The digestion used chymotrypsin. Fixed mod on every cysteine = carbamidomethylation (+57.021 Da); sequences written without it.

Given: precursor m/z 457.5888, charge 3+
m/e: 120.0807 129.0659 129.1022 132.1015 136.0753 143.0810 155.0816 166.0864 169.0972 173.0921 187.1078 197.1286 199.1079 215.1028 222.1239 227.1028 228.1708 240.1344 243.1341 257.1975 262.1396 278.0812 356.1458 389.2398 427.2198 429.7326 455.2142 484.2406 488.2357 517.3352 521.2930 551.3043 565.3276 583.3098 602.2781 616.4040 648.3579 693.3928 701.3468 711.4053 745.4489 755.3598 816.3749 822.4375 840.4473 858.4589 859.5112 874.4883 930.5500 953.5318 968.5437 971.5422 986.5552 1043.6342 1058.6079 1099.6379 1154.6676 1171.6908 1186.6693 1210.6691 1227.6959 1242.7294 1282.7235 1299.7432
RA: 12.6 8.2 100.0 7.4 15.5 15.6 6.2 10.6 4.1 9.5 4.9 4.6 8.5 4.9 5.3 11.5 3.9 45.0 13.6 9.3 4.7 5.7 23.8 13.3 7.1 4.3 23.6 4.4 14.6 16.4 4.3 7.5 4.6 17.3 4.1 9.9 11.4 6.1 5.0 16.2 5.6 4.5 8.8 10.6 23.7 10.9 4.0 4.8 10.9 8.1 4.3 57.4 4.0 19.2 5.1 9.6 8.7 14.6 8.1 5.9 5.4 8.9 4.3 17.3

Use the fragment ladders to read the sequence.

The precursor is at m/z 457.5888, its charge is 3+, and its neutral mass is 1369.745 Da.

y series from the C-terminal end, starting value H2O + H+ (19.018):
y1 132.1015: +113.0837 = L/I
y3 389.2398: +257.1383 = a gap that may be E + K, or R + T (this step gives no order)
y4 517.3352: +128.0954 = K
y5 616.4040: +99.0688 = V
y6 745.4489: +129.0449 = E
y7 874.4883: +129.0394 = E
y8 971.5422: +97.0539 = P
y9 1099.6379: +128.0957 = K
What is left from the last y ion to MH+: 271.11 = a gap that may be D + R (this step gives no order)

b fragments, read from the N-terminus, starting with one proton (1.007):
b2 143.0810: +142.0737 = tentatively A + A
b? 755.3598: +612.2788 = residues left unassigned

Across the two ladders, b 143.0810 to the complement of y 1099.6379: 129.04 = E

Sequence with mass gaps: [142.0737 Da]EKPEEVK[257.1383 Da]L. L is written for L/I.

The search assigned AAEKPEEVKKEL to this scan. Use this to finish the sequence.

142.0737 = AA (calculated 142.074)
257.1383 = KE (calculated 257.138)
Whole peptide: calculated 1369.745 Da, measured 1369.745.

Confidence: almost certain, 99%
Ion assignments: 132.1015 y1+ | 389.2398 y3+ | 517.3352 y4+ | 616.4040 y5+ | 745.4489 y6+ | 874.4883 y7+ | 971.5422 y8+ | 1099.6379 y9+ | 143.0810 b2+ | 755.3598 b7+ | 243.1341 y2-H2O+ | 953.5318 y8-H2O+ | 1210.6691 y10-H2O+ | 240.1344 b5-H2O++ | 356.1458 PEE internal | 455.2142 PEEV internal | 484.2406 EKPE internal | 583.3098 PEEVK internal | 711.4053 PEEVKK internal